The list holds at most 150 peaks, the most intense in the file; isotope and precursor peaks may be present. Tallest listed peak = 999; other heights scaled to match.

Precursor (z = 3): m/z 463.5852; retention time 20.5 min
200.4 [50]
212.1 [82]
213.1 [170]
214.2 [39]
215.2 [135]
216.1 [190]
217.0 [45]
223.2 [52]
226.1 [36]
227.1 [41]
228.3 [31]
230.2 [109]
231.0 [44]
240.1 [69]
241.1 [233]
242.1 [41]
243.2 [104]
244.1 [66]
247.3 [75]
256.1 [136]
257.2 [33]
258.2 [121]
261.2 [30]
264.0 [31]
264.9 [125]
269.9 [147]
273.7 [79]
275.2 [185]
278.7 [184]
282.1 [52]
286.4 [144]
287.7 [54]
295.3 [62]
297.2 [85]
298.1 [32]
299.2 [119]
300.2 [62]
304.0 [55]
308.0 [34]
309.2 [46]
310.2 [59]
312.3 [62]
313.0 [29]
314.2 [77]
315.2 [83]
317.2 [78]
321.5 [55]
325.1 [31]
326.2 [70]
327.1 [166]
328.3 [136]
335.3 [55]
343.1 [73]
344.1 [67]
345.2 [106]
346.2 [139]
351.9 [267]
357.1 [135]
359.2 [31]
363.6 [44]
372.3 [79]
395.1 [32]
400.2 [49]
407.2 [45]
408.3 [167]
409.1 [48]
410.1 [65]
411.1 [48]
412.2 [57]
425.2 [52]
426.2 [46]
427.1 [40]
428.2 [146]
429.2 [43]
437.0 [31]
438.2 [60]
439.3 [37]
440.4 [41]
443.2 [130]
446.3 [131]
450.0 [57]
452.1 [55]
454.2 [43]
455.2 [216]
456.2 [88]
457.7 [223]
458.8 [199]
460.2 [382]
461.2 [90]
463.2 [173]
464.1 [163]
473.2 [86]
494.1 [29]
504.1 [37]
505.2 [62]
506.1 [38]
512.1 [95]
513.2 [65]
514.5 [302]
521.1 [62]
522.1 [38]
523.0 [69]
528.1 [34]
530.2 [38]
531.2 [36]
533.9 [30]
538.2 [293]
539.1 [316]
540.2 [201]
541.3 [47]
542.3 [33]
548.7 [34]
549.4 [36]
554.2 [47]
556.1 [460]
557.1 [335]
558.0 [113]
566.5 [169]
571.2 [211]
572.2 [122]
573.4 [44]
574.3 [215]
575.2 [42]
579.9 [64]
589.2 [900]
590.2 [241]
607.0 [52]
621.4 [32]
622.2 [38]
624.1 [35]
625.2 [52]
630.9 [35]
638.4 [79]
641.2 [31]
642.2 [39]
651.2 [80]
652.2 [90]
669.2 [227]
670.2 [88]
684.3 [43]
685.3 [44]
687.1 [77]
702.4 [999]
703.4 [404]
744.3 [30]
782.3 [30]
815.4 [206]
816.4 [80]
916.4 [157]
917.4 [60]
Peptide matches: {"QESQTLIENAKK": "very high"}
Calculated mass: 1387.7307 Da
Precursor mass error: +2.2 ppm
Matched intensity: 40%
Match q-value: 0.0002
Protein match: ATP synthase subunit b (atpF, P37814)
Position in protein: 80-91
Protein's organism: Bacillus subtilis
Neutral mass: 1387.734 Da
Residues the ladder does not order: Q1-E2
Fragment matches:
- 275.2: y2
- 346.2: y3
- 460.2: y4
- 589.2: y5
- 702.4: y6
- 351.9: y6²⁺
- 815.4: y7
- 408.3: y7²⁺
- 916.4: y8
- 566.5: y10²⁺
- 345.2: b3
- 473.2: b4
- 574.3: b5
- 443.2: y4-NH3
- 571.2: y5-H2O
- 327.1: b3-H2O
- 455.2: b4-H2O
- 556.1: b5-H2O
- 258.2: b2 or y2-NH3
- 457.7: precursor-H2O³⁺
- 456.2: b4-H2O M+1
- 461.2: y4 M+1
- 575.2: b5 M+1
- 590.2: y5 M+1
- 703.4: y6 M+1
- 816.4: y7 M+1
- 917.4: y8 M+1

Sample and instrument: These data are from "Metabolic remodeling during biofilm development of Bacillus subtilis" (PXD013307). The biological material was derived from Bacillus subtilis subsp. subtilis NCIB 3610 = ATCC 6051 = DSM 10. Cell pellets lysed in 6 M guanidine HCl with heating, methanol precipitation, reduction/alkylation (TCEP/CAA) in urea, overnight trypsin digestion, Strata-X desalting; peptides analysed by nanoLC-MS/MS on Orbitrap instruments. Sample conditions: strain: NCIB 3610; material: pellicle biofilm cells; time: 32 h. Digestion enzyme: trypsin. Fragmentation method: HCD. Fragment tolerance: 0.5 m/z.